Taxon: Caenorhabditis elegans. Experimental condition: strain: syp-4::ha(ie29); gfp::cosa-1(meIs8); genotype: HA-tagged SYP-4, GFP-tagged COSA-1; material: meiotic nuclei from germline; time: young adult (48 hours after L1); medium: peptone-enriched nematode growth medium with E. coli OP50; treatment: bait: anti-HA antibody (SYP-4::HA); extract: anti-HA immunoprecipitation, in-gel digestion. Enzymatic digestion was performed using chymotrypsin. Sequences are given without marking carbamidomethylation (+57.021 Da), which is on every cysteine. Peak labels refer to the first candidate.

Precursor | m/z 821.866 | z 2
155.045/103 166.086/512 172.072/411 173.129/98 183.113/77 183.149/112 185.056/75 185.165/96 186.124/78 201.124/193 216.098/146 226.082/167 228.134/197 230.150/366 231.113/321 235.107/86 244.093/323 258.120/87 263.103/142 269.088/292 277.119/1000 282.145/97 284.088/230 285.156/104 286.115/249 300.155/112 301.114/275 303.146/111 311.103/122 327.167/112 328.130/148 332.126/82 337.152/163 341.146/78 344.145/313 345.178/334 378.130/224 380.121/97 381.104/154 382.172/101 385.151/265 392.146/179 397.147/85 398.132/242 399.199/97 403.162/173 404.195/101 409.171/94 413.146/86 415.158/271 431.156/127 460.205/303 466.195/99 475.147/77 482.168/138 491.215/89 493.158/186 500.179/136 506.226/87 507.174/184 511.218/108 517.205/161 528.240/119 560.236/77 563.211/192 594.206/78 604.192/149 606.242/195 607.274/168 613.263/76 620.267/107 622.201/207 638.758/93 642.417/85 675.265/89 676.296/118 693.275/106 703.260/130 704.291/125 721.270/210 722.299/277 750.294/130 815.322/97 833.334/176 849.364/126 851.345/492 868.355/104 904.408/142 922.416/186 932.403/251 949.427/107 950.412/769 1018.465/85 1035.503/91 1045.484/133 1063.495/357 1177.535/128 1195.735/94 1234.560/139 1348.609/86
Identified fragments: 277.119: y2-H2O, 950.412: b8, 166.086: y1, 851.345: b7, 230.150: b2, 1063.495: b9, 345.178: b3, 344.145: int. DEV, 460.205: b4, 722.299: b6, 301.114: int. GNE, 415.158: int. NGNE, 932.403: b8-H2O, 286.115: int. NGN, 378.130: int. DN[Deamidated]F, 563.211: y5-NH3, 493.158: int. DN[Deamidated]FD, 922.416: a8, 507.174: int. N[Deamidated]FDE, 392.146: y3-NH3, 833.334: b7-H2O, 607.274: b5, 904.408: y8-NH3, 1234.560: b11, 1045.484: b9-H2O, 1177.535: b10, 704.291: b6-H2O, 676.296: y6-NH3, 327.167: b3-H2O, 285.156: int. ING, 466.195: y4, 399.199: int. INGN, 409.171: y3, 1035.503: a9, 491.215: int. FDEV, 506.226: int. KDN[Deamidated]F, 1348.609: b12
Suggested sequence: TKDN[Deamidated]FDEVINGNEF
Assignment confidence: 99%
Mods: deamidation on N4
Share of listed intensity explained: 51%
Bonds covered: 12 of 13
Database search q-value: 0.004
Residues the ladder does not order: T1-K2